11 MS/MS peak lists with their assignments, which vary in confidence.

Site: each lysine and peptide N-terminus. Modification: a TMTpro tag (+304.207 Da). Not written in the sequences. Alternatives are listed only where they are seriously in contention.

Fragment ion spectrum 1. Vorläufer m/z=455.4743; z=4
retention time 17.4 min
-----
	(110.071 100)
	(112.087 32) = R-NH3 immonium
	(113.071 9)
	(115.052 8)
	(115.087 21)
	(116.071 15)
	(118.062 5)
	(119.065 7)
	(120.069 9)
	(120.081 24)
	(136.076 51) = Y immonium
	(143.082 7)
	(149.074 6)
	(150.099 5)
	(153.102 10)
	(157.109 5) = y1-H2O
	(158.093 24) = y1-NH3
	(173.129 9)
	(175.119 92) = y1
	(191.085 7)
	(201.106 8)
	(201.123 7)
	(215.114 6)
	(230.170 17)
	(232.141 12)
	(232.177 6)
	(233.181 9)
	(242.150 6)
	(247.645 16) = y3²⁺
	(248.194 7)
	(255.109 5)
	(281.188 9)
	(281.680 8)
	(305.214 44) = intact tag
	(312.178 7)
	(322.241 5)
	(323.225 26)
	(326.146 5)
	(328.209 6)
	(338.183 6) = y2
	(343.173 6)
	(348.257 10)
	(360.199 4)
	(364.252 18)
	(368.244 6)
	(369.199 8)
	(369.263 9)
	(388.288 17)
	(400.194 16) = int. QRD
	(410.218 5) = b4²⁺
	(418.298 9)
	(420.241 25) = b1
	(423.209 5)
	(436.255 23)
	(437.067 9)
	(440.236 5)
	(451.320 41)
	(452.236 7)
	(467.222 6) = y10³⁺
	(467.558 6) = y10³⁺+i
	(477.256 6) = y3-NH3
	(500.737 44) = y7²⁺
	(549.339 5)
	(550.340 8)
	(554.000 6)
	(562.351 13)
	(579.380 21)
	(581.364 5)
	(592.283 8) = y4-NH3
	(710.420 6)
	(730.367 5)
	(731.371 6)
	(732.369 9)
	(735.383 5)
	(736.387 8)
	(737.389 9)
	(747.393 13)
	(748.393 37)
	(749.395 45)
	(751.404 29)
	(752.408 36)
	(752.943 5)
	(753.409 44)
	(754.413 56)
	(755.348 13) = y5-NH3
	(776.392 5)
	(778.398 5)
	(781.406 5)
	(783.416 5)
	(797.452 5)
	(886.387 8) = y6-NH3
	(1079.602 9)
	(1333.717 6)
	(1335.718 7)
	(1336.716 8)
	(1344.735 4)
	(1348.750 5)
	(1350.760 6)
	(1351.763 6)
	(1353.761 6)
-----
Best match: DQRDPMYDRYR
Confidence: leaning

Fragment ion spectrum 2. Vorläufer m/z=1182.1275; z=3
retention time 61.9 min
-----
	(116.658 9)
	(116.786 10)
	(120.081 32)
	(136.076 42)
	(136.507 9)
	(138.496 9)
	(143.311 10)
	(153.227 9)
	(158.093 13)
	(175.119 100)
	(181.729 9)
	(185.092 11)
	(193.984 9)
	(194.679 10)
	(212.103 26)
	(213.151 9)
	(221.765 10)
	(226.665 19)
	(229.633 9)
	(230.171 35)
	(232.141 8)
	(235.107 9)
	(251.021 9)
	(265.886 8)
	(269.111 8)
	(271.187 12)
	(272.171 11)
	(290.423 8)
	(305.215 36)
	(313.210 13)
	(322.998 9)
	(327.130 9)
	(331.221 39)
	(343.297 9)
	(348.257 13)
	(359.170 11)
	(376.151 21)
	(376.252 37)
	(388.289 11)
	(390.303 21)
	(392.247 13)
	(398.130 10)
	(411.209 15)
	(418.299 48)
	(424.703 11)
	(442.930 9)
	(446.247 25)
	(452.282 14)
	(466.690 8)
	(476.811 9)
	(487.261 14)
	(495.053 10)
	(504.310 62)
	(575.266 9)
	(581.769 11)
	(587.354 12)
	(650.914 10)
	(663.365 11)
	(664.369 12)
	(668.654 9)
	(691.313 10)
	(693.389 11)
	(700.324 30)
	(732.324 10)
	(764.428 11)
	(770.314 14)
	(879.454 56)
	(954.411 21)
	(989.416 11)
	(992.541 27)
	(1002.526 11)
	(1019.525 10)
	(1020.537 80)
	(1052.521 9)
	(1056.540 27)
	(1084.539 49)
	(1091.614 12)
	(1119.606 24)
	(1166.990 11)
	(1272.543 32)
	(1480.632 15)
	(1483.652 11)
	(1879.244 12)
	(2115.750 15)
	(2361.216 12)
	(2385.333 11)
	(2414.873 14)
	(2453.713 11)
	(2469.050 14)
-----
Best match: no peptide assigned

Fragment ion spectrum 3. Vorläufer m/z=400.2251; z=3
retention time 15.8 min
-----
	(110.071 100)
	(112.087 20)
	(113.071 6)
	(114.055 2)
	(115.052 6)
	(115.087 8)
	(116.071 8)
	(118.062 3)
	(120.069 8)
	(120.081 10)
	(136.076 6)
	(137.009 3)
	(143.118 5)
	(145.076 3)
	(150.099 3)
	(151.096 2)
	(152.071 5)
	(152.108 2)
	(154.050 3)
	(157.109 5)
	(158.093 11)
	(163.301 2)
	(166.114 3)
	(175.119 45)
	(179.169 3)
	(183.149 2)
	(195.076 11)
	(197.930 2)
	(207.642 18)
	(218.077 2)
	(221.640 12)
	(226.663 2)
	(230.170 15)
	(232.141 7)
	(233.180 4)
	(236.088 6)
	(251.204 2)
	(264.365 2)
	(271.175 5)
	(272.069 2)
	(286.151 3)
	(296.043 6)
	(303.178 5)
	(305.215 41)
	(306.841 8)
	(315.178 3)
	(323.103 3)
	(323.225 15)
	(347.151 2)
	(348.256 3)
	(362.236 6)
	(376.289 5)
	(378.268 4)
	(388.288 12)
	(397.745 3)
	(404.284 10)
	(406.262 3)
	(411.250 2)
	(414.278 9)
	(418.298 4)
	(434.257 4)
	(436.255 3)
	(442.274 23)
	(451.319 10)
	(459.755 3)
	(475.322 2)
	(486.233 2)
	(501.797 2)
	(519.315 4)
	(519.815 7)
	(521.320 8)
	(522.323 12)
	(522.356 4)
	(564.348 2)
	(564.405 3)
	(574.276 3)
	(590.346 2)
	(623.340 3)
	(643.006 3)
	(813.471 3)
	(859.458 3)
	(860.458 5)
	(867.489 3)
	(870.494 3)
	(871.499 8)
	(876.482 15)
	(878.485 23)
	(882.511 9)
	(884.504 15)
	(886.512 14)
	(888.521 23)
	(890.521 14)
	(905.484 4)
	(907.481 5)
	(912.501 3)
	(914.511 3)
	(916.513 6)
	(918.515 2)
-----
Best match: no reliable match

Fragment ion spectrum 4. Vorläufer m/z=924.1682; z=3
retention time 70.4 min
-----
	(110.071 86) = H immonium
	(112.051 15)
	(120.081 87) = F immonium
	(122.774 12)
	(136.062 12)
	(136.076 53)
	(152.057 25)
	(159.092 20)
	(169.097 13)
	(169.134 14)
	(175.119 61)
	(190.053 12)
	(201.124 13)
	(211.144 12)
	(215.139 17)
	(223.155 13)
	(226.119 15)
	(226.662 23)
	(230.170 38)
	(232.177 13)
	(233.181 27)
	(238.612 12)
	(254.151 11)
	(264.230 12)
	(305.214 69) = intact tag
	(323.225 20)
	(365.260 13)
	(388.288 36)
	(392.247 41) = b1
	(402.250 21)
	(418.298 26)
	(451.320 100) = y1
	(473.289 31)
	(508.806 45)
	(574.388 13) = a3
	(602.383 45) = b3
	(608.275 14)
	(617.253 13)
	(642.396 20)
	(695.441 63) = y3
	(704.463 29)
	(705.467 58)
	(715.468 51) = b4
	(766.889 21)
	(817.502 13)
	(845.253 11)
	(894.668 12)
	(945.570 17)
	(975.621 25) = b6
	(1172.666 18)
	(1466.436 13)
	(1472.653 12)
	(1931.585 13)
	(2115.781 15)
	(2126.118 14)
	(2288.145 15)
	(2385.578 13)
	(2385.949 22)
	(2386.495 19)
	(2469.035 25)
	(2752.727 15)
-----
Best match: SPIIFIGTGEHIDDFEPFK
Confidence: leaning

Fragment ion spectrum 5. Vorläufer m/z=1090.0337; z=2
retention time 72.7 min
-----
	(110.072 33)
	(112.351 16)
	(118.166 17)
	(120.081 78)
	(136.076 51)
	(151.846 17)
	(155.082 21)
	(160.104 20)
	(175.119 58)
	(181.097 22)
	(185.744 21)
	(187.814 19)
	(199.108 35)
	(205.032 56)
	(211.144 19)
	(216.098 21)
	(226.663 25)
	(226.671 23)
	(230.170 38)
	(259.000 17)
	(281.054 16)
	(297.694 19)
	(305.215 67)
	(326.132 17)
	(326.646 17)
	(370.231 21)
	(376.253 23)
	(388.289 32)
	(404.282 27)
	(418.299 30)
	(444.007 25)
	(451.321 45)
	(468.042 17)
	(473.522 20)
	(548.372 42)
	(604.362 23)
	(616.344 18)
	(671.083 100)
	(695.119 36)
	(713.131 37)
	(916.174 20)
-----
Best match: no peptide assigned

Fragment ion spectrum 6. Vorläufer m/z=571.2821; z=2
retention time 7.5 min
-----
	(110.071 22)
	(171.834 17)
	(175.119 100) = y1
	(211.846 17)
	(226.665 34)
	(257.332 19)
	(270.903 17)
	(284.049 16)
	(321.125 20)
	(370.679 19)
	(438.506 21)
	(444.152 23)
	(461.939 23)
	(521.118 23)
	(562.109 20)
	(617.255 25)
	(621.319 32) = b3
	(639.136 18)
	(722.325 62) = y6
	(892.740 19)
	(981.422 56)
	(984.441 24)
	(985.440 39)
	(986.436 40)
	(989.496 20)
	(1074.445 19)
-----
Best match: DNSMQSR
Confidence: doubtful

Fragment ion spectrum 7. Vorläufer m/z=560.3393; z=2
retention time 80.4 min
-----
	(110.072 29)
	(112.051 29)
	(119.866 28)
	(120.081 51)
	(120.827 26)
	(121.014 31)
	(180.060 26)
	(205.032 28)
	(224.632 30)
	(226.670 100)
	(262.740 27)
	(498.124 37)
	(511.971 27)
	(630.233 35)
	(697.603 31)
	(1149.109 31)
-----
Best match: no reliable match

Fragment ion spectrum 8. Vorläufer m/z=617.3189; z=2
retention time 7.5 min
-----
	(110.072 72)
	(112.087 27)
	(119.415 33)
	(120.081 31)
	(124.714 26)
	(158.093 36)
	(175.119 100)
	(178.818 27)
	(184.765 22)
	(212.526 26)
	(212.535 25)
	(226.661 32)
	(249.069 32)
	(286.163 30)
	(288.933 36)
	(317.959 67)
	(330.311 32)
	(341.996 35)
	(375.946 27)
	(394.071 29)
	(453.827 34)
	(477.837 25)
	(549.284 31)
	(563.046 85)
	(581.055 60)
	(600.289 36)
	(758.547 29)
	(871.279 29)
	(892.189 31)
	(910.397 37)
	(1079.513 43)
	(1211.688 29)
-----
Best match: no reliable match

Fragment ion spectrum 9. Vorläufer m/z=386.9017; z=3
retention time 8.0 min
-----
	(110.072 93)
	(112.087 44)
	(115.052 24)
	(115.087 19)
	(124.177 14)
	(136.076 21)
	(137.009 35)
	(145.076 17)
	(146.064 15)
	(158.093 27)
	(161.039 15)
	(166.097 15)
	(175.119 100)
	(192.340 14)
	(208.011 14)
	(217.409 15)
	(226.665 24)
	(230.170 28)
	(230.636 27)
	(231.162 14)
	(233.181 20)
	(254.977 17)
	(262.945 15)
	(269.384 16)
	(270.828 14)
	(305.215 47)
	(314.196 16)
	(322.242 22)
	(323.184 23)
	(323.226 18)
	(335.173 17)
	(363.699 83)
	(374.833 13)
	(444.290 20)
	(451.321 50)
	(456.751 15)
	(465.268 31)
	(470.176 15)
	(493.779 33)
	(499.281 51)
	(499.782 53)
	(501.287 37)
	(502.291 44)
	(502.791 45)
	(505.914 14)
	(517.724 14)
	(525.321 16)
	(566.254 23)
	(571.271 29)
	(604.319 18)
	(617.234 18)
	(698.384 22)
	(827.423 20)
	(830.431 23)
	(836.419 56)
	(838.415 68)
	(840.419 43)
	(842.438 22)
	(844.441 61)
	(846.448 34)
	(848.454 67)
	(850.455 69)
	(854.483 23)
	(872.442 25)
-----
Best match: no peptide assigned

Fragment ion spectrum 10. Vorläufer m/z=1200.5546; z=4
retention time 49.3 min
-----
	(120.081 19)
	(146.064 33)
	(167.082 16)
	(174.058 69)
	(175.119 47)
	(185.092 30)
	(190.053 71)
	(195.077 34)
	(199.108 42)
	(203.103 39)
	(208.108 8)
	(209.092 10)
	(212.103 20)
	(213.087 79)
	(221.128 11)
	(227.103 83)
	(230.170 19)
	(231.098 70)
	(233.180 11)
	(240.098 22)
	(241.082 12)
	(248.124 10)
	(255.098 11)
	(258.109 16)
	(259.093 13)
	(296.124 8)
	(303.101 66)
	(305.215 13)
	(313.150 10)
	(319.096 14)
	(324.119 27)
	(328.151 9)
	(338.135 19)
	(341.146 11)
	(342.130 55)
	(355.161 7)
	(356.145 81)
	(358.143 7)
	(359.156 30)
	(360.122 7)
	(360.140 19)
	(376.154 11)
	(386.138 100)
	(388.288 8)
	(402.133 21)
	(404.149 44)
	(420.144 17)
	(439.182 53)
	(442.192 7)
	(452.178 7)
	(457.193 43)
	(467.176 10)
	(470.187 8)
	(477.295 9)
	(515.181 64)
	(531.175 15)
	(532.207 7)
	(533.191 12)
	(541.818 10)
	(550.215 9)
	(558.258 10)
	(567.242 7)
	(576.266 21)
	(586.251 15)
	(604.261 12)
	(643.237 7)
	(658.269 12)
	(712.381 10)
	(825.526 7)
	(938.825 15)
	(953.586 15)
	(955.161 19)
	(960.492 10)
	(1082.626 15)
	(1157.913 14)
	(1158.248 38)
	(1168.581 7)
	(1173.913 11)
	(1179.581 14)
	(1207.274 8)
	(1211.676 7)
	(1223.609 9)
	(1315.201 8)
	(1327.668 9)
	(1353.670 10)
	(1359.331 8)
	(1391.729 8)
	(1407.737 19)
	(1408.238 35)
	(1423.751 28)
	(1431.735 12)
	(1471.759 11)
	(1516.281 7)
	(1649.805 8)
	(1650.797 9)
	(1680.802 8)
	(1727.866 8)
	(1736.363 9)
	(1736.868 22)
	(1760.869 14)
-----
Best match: unknown

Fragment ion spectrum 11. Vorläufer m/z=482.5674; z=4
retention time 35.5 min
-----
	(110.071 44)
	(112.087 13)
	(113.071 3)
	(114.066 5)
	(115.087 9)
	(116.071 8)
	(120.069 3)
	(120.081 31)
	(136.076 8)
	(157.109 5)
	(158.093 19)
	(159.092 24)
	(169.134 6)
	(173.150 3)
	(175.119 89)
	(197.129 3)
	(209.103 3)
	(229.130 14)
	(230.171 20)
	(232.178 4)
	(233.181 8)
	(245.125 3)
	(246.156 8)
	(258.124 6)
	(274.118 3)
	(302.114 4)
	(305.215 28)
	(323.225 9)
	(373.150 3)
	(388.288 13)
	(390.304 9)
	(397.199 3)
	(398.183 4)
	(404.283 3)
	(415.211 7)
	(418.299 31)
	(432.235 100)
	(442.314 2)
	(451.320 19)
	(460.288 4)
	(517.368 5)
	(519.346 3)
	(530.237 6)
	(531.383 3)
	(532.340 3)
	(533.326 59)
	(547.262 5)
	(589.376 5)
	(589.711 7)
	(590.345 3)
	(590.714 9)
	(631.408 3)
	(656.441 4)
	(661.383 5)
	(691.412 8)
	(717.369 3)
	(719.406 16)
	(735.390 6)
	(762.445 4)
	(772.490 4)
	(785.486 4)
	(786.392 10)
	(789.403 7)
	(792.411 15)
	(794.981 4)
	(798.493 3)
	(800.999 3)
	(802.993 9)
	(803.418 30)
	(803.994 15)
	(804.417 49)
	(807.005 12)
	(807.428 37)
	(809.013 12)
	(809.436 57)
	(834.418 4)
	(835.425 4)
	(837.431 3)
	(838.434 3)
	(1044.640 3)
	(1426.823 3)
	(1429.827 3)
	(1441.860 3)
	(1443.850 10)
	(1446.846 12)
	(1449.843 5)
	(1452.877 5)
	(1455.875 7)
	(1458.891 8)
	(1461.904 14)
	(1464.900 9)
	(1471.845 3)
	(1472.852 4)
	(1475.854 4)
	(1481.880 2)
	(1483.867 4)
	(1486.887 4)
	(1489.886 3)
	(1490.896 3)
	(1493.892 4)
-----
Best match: no confident match

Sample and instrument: The sample was prepared from Homo sapiens. Recorded for this sample: strain: LNCaP; material: nuclear lysate. Digestion enzyme: trypsin. Data were collected with HCD fragmentation on Orbitrap Exploris 480.